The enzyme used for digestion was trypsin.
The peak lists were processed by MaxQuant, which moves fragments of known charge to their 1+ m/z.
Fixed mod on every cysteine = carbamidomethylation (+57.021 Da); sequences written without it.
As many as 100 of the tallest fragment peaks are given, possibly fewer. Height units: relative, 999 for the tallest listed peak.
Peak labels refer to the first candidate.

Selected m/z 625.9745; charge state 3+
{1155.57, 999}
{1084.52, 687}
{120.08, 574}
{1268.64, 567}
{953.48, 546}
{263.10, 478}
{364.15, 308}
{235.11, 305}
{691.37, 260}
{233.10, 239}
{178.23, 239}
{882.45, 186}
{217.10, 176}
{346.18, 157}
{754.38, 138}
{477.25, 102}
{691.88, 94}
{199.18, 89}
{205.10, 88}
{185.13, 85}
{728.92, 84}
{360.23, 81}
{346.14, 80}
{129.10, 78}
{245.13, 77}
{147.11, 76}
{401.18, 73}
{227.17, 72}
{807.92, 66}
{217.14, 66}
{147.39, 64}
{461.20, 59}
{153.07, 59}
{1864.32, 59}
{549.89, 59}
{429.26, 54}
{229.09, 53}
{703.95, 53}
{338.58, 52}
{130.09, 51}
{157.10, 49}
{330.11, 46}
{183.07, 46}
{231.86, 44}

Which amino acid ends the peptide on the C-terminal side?
K = lysine.

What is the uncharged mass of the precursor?
1874.902 Da, calculated as (m/z − 1.00728) × 3.

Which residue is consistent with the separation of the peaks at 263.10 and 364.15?
Peak-to-peak difference 101.05; matches threonine (T), residue mass 101.05.

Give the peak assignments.
1155.57 y11
1084.52 y10
120.08 imm F
1268.64 y12
953.48 y9
263.10 b2
364.15 b3
235.11 a2
691.37 y13^2
233.10 internal TM
882.45 y8
346.18 internal TML
754.38 y7
477.25 y9^2
199.18 internal LL-CO
205.10 internal TM-CO
185.13 internal LA
360.23 y4
346.14 b3-H2O
129.10 y1-H2O
245.13 y5^2
147.11 y1
227.17 internal LL
461.20 internal DTML
130.09 y1-NH3
157.10 internal GV

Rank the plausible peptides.
FDTMLLAMAQQHEGGVK, very high, 99%